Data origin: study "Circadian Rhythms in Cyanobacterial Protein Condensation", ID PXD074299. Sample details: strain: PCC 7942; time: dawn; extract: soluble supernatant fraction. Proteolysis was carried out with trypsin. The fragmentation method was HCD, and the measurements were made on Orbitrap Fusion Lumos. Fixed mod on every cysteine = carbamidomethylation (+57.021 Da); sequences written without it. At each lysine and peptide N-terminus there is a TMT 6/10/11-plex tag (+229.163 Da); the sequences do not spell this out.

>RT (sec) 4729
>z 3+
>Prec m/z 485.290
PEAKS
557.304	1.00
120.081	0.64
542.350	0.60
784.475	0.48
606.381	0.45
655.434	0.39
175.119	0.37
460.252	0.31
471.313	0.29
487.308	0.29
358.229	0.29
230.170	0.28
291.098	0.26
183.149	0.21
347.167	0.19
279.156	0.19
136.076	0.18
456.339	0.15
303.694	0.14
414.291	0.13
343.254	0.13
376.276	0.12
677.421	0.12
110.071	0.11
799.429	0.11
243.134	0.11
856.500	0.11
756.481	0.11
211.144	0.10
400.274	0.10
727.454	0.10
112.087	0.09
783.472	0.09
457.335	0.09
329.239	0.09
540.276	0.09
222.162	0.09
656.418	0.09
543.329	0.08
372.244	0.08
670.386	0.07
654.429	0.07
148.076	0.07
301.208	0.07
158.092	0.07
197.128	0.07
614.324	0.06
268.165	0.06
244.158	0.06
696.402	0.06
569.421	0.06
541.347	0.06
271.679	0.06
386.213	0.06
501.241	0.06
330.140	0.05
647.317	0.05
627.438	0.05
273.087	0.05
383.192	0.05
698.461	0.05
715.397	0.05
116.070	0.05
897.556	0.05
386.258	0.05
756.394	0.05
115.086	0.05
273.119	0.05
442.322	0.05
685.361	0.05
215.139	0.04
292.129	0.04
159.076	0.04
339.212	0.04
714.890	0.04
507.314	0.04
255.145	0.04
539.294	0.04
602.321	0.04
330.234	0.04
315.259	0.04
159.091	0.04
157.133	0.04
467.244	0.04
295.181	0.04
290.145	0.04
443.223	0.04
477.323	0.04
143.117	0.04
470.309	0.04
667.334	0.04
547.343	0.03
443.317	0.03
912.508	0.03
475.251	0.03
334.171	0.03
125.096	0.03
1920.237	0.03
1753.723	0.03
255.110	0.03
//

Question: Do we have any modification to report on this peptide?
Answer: None to report.

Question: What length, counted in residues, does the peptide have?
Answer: 11 residues long.

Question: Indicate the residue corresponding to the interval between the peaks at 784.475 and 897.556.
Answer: The separation is 113.081, consistent with leucine or isoleucine (L/I) at residue mass 113.084.

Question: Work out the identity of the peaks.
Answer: 175.119 -> y1 +R, 290.145 -> y2 +D, 347.167 -> y3 +G, 460.252 -> y4 +L, 557.304 -> y5 +P, 279.156 -> y5^2, 670.386 -> y6 +L, 799.429 -> y7 +E, 912.508 -> y8 +L, 358.229 -> b1 +Q, 471.313 -> b2 +I, 542.350 -> b3 +A, 655.434 -> b4 +L, 784.475 -> b5 +E, 897.556 -> b6 +L, 158.092 -> y1-17, 273.119 -> y2-17, 330.140 -> y3-17, 443.223 -> y4-17, 539.294 -> y5-18, 540.276 -> y5-17, 330.234 -> a1, 443.317 -> a2, 627.438 -> a4, 756.481 -> a5, 183.149 -> int LP-28, 211.144 -> int LP, 215.139 -> int LE-28, 243.134 -> int LE, 268.165 -> int PLG, 383.192 -> int PLGD, 112.087 -> imm R-17, 230.170 -> tag ion

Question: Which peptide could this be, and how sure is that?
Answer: QIALELPLGDR, high, 99%